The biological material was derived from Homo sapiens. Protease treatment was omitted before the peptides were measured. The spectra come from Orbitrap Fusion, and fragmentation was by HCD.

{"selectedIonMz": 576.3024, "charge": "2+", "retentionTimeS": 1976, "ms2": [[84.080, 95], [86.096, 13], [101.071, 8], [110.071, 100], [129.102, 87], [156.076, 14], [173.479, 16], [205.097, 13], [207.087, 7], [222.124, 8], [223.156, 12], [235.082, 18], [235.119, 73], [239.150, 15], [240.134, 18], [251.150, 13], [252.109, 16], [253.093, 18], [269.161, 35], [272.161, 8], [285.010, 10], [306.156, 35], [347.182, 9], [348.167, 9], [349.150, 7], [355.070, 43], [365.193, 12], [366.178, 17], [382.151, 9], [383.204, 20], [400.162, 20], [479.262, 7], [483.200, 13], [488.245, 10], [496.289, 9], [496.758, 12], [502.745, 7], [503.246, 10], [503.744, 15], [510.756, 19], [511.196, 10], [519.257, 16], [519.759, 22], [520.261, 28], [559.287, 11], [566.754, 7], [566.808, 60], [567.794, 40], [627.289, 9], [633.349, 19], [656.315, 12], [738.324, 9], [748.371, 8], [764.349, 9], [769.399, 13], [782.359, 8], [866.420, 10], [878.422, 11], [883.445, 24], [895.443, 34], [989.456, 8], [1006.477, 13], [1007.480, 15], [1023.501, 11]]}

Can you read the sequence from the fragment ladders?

Precursor at m/z 576.3024 and 2+, hence neutral mass 1150.590 Da.

Reading the y ions from the C-terminus, with water plus a proton (19.018) as the start:
y2 269.161: +250.143 = a gap that fits H + L/I (order open)
y3 383.204: +114.043 = N
y4 496.289: +113.085 = L/I
y5 633.349: +137.060 = H
y6 748.371: +115.022 = D
y7 895.443: +147.072 = F
y8 1023.501: +128.058 = Q
Gap from the last y ion to MH+: 128.10 = K

The b series is read from the N-terminus and starts from a proton (1.007):
b(n) 519.257: +518.250 = a stretch of undetermined residues
b(n) 656.315: +137.058 = H
b(n) 769.399: +113.084 = L/I
b(n) 883.445: +114.046 = N
Remaining mass between the last b ion and MH+ - H2O: 250.14 = a gap that fits H + L/I (order open)

What the steps support is KQFDHLN{250.143}; they leave the rest open. Mass does not tell L from I, so L stands for either.

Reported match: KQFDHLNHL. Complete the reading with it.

HL weighs 250.143, for the gap of 250.143.
Its calculated mass is 1150.588 Da, and the precursor gives 1150.590.

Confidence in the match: 0.99
Interpreted peaks: {"y2": 269.16, "y3": 383.20, "y4": 496.29, "y5": 633.35, "y6": 748.37, "y7": 895.44, "y8": 1023.50, "b4": 519.26, "b5": 656.32, "b6": 769.40, "b7": 883.45, "b8²⁺": 510.76, "y2-H2O": 251.15, "y3-H2O": 365.19, "y3-NH3": 366.18, "y4-NH3": 479.26, "y7-NH3": 878.42, "y8-NH3": 1006.48, "y8-H2O²⁺": 503.25, "y8-NH3²⁺": 503.74, "b2-H2O": 239.15, "b2-NH3": 240.13, "b7-NH3": 866.42, "precursor-NH3²⁺": 567.79, "FDH internal": 400.16, "imm. K-NH3": 84.08, "imm. L/I": 86.10, "imm. Q": 101.07, "imm. H": 110.07, "y8-NH3 iso1": 1007.48}